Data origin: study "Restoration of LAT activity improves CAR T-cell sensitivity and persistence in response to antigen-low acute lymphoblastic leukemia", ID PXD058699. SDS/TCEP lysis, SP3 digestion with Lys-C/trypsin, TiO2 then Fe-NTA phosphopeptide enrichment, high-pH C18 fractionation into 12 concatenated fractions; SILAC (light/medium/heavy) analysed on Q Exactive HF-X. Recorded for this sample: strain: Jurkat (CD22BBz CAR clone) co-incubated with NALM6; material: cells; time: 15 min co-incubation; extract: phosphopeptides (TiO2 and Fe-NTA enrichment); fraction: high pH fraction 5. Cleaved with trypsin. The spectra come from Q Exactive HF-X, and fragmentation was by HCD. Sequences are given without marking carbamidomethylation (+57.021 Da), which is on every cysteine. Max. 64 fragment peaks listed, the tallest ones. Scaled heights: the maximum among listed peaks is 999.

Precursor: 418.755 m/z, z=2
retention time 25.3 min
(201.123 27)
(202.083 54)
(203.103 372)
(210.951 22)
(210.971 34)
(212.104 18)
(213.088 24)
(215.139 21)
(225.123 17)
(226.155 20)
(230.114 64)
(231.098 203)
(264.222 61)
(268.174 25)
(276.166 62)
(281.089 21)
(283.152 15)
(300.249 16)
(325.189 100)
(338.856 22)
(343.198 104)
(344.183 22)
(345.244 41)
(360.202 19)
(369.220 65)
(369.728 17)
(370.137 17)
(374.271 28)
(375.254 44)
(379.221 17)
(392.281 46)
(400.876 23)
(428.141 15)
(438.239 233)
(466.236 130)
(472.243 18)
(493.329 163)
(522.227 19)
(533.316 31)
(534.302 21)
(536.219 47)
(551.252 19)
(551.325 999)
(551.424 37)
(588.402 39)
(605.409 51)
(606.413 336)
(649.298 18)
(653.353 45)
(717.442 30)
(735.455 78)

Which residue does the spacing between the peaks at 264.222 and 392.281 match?
The distance between the peaks is 128.059, which fits the residue mass of glutamine (Q), 128.059.

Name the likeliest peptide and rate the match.
TELTQIK[+4.0251] (confidence 99%)

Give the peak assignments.
203.103 a2; 606.413 y5; 231.098 b2; 493.329 y4; 343.198 int LTQ; 325.189 int LTQ-H2O; 735.455 y6; 264.222 y2; 392.281 y3; 375.254 y3-NH3; 588.402 y5-H2O; 717.442 y6-H2O; 374.271 y3-H2O; 213.088 b2-H2O; 344.183 b3; 472.243 int ELTQ

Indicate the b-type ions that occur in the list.
b2 and b3.

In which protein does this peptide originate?
RNA-binding protein Raly (RALY, Q9UKM9), residues 192 to 198.